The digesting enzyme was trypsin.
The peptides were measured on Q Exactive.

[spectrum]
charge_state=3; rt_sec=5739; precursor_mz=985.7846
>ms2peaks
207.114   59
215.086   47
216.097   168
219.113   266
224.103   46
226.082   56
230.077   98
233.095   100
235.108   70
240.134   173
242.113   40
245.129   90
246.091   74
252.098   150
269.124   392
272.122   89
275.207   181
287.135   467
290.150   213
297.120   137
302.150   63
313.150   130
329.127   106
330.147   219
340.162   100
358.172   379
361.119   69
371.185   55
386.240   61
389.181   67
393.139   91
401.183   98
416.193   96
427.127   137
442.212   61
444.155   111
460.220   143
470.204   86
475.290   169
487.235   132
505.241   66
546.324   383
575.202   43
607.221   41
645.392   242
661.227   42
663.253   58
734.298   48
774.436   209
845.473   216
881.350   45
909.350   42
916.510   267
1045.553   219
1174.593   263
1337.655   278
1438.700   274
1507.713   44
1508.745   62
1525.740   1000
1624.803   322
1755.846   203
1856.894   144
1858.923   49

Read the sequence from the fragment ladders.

Since the precursor at m/z 985.7846 has charge 3+, its neutral mass is 2954.332 Da.

Series: y; read from: C-terminus; start: water plus a proton (19.018):
y2 275.207: +256.189 = perhaps K + K
y4 475.290: +200.083 = possibly A + E (order not shown)
y5 546.324: +71.034 = A
y6 645.392: +99.068 = V
y7 774.436: +129.044 = E
y8 845.473: +71.037 = A
y9 916.510: +71.037 = A
y10 1045.553: +129.043 = E
y11 1174.593: +129.040 = E
y12 1337.655: +163.062 = Y
y13 1438.700: +101.045 = T
y14 1525.740: +87.040 = S
y15 1624.803: +99.063 = V
y16 1755.846: +131.043 = M
y17 1856.894: +101.048 = T
From the final y ion to the full peptide (MH+): 1098.45 = a gap, left open

Starting from a proton (1.007), the b series reads from the N-terminus:
b 287.135: +286.128 = a gap, left open
b 358.172: +71.037 = A
b 505.241: +147.069 = F

Given the precursor mass, the b ion at 505.241 and the y ion at 1856.894 break bonds that are 594.21 apart: a gap, left open

Together the steps give <gap 286.128>AF<gap 594.21>TMVSTYEEAAEVA<gap 200.083><gap 256.189>, with each open stretch written as its mass.

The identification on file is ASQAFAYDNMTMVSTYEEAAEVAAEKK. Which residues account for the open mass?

286.128: ASQ, 286.128 by calculation
594.21: AYDNM, 594.211 by calculation
200.083: AE, 200.080 by calculation
256.189: KK, 256.190 by calculation
Total: 2954.331 Da calculated, 2954.332 Da from the precursor.

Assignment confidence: 99%
Ions assigned:
* 1525.74 = y14
* 287.14 = b3
* 269.12 = b3-H2O
* 546.32 = y5
* 358.17 = b4
* 1624.80 = y15
* 1337.66 = y12
* 1438.70 = y13
* 916.51 = y9
* 219.11 = internal AF
* 1174.59 = y11
* 645.39 = y6
* 1045.55 = y10
* 845.47 = y8
* 290.15 = internal AFA
* 774.44 = y7
* 1755.85 = y16
* 275.21 = y2
* 475.29 = y4
* 216.10 = internal SQ
* 1856.89 = y17
* 487.24 = b5-H2O
* 340.16 = b4-H2O
* 233.10 = internal MT
* 230.08 = internal DN
* 393.14 = internal YDN
* 272.12 = internal EAA
* 246.09 = internal NM
* 235.11 = internal AY
* 361.12 = internal DNM
* 505.24 = b5
* 386.24 = y3-H2O
* 207.11 = internal AY-CO
* 215.09 = internal MT-H2O